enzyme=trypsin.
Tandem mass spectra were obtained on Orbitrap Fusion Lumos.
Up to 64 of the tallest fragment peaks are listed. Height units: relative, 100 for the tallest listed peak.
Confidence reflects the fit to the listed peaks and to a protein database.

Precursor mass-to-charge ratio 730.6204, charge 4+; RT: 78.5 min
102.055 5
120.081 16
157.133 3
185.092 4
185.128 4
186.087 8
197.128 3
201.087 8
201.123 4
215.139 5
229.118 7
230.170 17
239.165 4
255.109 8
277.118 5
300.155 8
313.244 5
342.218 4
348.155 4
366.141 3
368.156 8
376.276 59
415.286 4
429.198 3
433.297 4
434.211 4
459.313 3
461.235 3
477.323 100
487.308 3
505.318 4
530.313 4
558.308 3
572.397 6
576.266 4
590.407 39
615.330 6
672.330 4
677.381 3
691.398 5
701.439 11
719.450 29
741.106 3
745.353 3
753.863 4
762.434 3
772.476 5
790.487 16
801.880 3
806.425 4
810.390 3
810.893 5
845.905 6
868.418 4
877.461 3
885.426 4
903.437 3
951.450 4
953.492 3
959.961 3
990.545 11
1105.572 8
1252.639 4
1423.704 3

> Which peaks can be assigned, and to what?
immonium E = 102.055, immonium F = 120.081, int. AL-CO = 157.133, b2 = 185.092, int. AL = 185.128, int. AN = 186.087, int. LT-H2O = 197.128, int. EA = 201.087, int. LD-CO = 201.123, int. LT = 215.139, int. LD = 229.118, cleaved tag = 230.170, y2 2+ = 239.165, int. FE = 277.118, int. ALD = 300.155, int. FEA = 348.155, b4-H3PO4 = 368.156, y1 = 376.276, int. GK[TMT6plex] = 415.286, int. EALD = 429.198, y2-H2O = 459.313, y2 = 477.323, int. DGK[TMT6plex] = 530.313, y3-H2O = 572.397, y3 = 590.407, b11-H3PO4 2+ = 672.330, int. FDGK[TMT6plex] = 677.381, int. GK[TMT6plex]FE = 691.398, y4-H2O = 701.439, y4 = 719.450, y5-H2O = 772.476, y5 = 790.487, b13-H3PO4 2+ = 810.390, b13-H3PO4 2+ M+1 = 810.893, b14-H3PO4 2+ = 845.905, b16-H3PO4 2+ = 959.961

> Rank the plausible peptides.
* [Acetyl]-AANS[Phospho]QGNFDGK[TMT6plex]FEALDLAELTK[TMT6plex]: 0.99

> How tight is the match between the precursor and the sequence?
The calculated m/z equals 730.6190; accordingly, the error equals +1.9 ppm.

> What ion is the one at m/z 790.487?
At m/z 790.487 the ion is y5, which denotes the last 5 residues (AELTK), charge 1+.

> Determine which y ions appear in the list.
y1, y2, y3, y4 and y5.